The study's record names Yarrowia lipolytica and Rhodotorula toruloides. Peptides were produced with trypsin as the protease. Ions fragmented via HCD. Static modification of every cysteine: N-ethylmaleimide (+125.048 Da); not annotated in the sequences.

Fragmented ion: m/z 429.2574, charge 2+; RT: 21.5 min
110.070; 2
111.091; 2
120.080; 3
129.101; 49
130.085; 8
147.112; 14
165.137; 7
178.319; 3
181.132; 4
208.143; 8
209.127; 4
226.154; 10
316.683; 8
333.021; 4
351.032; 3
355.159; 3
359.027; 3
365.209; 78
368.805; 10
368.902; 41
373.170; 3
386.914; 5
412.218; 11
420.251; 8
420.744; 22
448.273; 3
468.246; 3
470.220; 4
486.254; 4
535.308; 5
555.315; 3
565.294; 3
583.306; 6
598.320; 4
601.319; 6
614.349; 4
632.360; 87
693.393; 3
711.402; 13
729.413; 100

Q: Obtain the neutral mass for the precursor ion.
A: The m/z less the proton mass (1.00728), all multiplied by 2, is 856.500 Da.

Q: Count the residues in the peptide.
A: 8 residues.

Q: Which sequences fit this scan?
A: KPPSSTLK
ID confidence: 99%

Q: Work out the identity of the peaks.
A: 147.112 (y1), 448.273 (y4), 535.308 (y5), 632.360 (y6), 316.683 (y6^2), 729.413 (y7), 365.209 (y7^2), 226.154 (b2), 598.320 (b6), 711.402 (b7), 129.101 (y1-H2O), 130.085 (y1-NH3), 614.349 (y6-H2O), 208.143 (b2-H2O), 209.127 (b2-NH3), 693.393 (b7-H2O), 420.251 (precursor-H2O^2), 420.744 (precursor-NH3^2), 373.170 (int PSST), 470.220 (int PPSST), 486.254 (int PSSTL), 583.306 (int PPSSTL)

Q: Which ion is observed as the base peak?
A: The peak at m/z 729.413 belongs to y7, i.e. the last 7 residues (PPSSTLK), charge 1+.

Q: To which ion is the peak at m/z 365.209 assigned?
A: m/z 365.209, ion y7^2, the last 7 residues (PPSSTLK), charge 2+.

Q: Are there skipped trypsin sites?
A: It has none.

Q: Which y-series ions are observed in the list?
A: y1, y4, y5, y6 and y7.